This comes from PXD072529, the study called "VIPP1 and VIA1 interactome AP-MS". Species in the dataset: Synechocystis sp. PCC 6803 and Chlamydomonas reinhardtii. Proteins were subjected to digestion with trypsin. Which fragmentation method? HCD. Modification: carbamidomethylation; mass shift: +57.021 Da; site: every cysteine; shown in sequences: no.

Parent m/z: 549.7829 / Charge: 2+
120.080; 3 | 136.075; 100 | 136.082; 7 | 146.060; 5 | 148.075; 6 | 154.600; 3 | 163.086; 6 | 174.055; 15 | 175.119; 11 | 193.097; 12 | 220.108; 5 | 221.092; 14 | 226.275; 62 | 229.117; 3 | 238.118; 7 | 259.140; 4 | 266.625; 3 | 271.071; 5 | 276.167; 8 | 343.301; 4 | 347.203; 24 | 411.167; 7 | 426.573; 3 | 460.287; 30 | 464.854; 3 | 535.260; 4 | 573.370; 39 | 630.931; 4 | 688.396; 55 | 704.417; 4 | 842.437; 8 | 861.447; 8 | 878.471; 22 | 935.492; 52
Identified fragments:
* 175.119 = y1 +R
* 276.167 = y2 +T
* 347.203 = y3 +A
* 460.287 = y4 +L
* 573.370 = y5 +L
* 688.396 = y6 +D
* 878.471 = y7 +W[Trp->Kynurenin]
* 935.492 = y8 +G
* 221.092 = b2 +YG
* 411.167 = b3 +W[Trp->Kynurenin]
* 259.140 = y2-17
* 861.447 = y7-17
* 193.097 = a2
* 229.117 = DL internal
* 136.075 = Y immonium
Best candidate: YGW[Trp->Kynurenin]DLLATR
Confidence: highly likely
Calculated mass: 1097.5506 Da; Mass error: +0.6 ppm; Matched intensity: 71%; Backbone bonds with an ion: 8 of 8; Species: Chlamydomonas reinhardtii; Precursor neutral mass: 1097.551 Da